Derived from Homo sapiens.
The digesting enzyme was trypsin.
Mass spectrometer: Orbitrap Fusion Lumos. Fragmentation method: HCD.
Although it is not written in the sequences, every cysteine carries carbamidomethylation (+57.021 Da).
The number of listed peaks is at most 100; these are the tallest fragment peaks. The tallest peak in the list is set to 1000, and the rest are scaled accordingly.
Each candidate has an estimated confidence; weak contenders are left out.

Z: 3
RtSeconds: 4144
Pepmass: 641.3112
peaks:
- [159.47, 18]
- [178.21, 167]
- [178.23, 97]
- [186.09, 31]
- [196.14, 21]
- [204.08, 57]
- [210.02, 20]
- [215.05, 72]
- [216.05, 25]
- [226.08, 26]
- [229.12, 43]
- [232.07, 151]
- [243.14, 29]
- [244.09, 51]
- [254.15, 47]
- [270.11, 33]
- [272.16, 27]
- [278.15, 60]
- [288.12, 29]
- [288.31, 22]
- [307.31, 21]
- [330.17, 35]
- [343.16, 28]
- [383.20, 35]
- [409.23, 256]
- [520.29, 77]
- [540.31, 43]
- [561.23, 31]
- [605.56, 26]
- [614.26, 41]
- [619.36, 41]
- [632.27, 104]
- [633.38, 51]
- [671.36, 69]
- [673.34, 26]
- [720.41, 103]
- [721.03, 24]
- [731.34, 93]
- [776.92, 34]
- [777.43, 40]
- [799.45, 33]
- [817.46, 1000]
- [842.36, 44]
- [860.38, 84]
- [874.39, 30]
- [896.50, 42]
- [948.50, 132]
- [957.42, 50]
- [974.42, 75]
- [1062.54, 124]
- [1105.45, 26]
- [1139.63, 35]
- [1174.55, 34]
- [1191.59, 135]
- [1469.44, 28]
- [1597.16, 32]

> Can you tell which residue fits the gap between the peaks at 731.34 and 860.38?
Here the gap is 129.04, a match for glutamate (E) with its residue mass of 129.04.

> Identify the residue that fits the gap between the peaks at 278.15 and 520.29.
The step is 242.14; lysine (K) with a diglycine remnant of ubiquitin has residue mass 242.14 and matches it.

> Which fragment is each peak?
204.08 is a2 | 226.08 is internal EN-H2O | 229.12 is internal LD | 232.07 is b2 | 244.09 is internal EN | 254.15 is internal TAV-H2O | 270.11 is internal DTA-H2O | 272.16 is internal TAV | 278.15 is y2 | 288.12 is internal DTA | 330.17 is internal LDT | 343.16 is internal VEN | 409.23 is y6^2 | 520.29 is y3 | 540.31 is internal PSLK(+114.04) | 561.23 is b5 | 614.26 is b6-H2O | 632.27 is b6 | 633.38 is y4 | 671.36 is internal PSLK(+114.04)M | 720.41 is y5 | 731.34 is b7 | 799.45 is y6-H2O | 817.46 is y6 | 842.36 is b8-H2O | 860.38 is b8 | 948.50 is y7 | 974.42 is b9 | 1062.54 is y8 | 1105.45 is b10 | 1174.55 is y9-NH3 | 1191.59 is y9

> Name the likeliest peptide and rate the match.
ACLDTAVENMPSLK(+114.04)MK (0.99)

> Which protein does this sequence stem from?
Fatty acid synthase (FASN, P49327), residues 1226 to 1241.

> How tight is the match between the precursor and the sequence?
The mass error is +0.5 ppm, as the calculated m/z is 641.3109.

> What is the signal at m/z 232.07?
m/z 232.07 is due to b2, that is, the first 2 residues (AC), charge 1+.